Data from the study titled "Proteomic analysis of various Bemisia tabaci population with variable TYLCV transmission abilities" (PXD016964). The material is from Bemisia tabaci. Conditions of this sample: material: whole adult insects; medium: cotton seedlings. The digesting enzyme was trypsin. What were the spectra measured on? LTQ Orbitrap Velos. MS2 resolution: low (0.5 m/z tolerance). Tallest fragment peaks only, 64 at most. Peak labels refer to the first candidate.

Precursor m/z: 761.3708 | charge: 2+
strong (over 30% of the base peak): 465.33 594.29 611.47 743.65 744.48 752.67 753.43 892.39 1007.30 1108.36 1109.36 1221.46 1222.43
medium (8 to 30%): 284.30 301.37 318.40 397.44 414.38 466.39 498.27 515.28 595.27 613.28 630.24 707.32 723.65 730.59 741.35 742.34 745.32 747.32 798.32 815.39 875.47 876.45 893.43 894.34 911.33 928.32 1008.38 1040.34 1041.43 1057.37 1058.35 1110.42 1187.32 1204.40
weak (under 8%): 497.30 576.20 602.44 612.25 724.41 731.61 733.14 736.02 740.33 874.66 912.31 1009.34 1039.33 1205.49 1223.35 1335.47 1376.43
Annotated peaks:
465.33: y4
594.29: y5 +E
707.32: y6 +L
892.39: y8 +QG
1007.30: y9 +D
1108.36: y10 +T
1221.46: y11 +L
611.47: y11 2+
1335.47: y12 +N
414.38: b3 +WNL
515.28: b4 +T
630.24: b5 +D
815.39: b7 +QG
928.32: b8 +L
1057.37: b9 +E
1204.40: b10 +F
576.20: y5-H2O
747.32: y7-NH3
497.30: b4-H2O
498.27: b4-NH3
613.28: b5-NH3
740.33: b6-H2O
741.35: b6-NH3
798.32: b7-NH3
911.33: b8-NH3
1039.33: b9-H2O
1040.34: b9-NH3
752.67: precursor-H2O 2+
466.39: y4 13C
595.27: y5 13C
742.34: b6-NH3 13C
893.43: y8 13C
912.31: b8-NH3 13C
1008.38: y9 13C
1041.43: b9-NH3 13C
1058.35: b9 13C
1109.36: y10 13C
1205.49: b10 13C
1222.43: y11 13C
Peptide candidates:
#1 WNLTDQGLEFGNK [firm, 99%]
Modifications: none
Chemical formula: C68H100N18O22
Precursor mass error: +0.7 ppm
Share of listed intensity explained: 73%
Bonds covered: 9 of 12
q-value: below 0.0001
Source protein: Thiamin pyrophosphokinase thiamin-binding domain-containing protein (BEMITA_LOCUS13958, A0A9P0F7Y7)
Residues: 235-247
Species: Bemisia tabaci
Neutral mass: 1520.727 Da
Order not fixed by the main ion series: Q6-G7, G11-K13